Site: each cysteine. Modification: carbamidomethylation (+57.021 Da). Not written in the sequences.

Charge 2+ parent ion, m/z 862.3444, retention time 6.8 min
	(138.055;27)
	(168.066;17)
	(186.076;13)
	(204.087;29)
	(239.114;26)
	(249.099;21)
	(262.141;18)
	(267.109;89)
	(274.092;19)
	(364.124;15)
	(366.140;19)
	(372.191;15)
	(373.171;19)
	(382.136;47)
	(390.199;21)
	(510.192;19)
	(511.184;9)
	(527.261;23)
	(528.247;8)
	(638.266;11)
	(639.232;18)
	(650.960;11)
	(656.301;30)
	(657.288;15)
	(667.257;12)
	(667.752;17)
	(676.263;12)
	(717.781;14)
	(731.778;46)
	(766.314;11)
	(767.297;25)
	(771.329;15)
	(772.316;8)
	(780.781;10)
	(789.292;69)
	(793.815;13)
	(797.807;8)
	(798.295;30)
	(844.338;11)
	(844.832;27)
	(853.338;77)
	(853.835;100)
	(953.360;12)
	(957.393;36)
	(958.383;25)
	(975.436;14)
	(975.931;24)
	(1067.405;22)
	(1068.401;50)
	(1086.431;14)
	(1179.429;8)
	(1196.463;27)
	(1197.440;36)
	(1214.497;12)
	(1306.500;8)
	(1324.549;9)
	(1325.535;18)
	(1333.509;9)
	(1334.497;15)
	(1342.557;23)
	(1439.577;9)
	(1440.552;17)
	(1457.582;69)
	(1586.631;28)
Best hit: HEDQQQ(+0.98)GEDEHQDK (90%); else HEDQQ(+0.98)QGEDEHQDK (5%)
The peaks do not settle the modification site.
Modifications: deamidation on Q6; Molecular formula: C67H98N22O32; Calculated mass: 1722.6717 Da; Precursor mass error: +1.4 ppm; Intensity explained: 71%; Protein match: Beta-casein (CSN2, P05814); Position in protein: 41-54; Species: Homo sapiens
Fragment assignments under the best match: y2 262.141; y3 390.199; y4 527.261; y5 656.301; y6 771.329; y8 957.393; y9 1086.431; y10 1214.497; y11 1342.557; y12 1457.582; y13 1586.631; y13^2+ 793.815; b2 267.109; b3 382.136; b4 510.192; b6 767.297; b8 953.360; b9 1068.401; b10 1197.440; b11 1334.497; b11^2+ 667.752; b12^2+ 731.778; b13^2+ 789.292; y3-18 372.191; y3-17 373.171; y11-18 1324.549; y11-17 1325.535; y12-18 1439.577; y12-17 1440.552; b2-18 249.099; b3-18 364.124; b10-18 1179.429; b13-17^2+ 780.781; a2 239.114; a11 1306.500; prec-18^2+ 853.338; prec-17^2+ 853.835; internal EDEH 511.184

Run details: Sample species: Homo sapiens. Conditions of this sample: material: breast milk. For digestion, trypsin was used. Fragmentation was done with HCD.